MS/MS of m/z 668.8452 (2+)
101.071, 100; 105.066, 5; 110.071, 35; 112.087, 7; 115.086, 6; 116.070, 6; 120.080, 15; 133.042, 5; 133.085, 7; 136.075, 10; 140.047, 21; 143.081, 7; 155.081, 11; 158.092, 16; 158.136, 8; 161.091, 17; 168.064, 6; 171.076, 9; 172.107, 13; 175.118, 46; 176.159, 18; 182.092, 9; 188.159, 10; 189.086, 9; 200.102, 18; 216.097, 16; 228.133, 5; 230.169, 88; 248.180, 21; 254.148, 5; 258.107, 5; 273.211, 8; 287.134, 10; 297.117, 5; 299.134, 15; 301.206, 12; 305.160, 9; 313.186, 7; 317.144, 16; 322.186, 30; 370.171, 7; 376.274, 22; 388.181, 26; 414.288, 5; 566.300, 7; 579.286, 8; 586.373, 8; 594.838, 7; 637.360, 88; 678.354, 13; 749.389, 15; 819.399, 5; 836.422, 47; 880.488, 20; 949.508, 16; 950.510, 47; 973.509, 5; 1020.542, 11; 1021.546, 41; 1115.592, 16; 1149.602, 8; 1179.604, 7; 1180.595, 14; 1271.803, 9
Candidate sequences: {"TSQAISAVQEFR": "99%"}
Modified residues: none; Formula: C57H93N17O20; Backbone bonds with an ion: 9 of 11; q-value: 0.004; From protein: Adenylyl cyclase-associated protein (NEMVEDRAFT_v1g161560, A7RQH5); Residues: 105-116; Protein's organism: Nematostella vectensis; Measured neutral mass: 1335.676 Da; Residues the ladder does not order: T1-S2, Q9-E10
Identified fragments: 101.071 -> immonium Q, 836.422 -> y7, 175.118 -> y1, 322.186 -> y2, 388.181 -> b4, 161.091 -> a2, 317.144 -> b3, 158.092 -> y1-NH3, 949.508 -> y8, 299.134 -> b3-H2O, 120.080 -> immonium F, 749.389 -> y6, 678.354 -> y5, 1020.542 -> y9, 287.134 -> internal SQA, 171.076 -> b2-H2O, 189.086 -> b2, 305.160 -> y2-NH3, 579.286 -> y4, 370.171 -> b4-H2O, 313.186 -> internal QAI, 112.087 -> immonium R-NH3, 819.399 -> y7-NH3

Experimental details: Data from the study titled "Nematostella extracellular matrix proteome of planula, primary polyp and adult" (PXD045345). The biological material was derived from Nematostella vectensis. Conditions of this sample: material: decellularized mesoglea (extracellular matrix). Enzyme: trypsin. Data were collected on Q Exactive.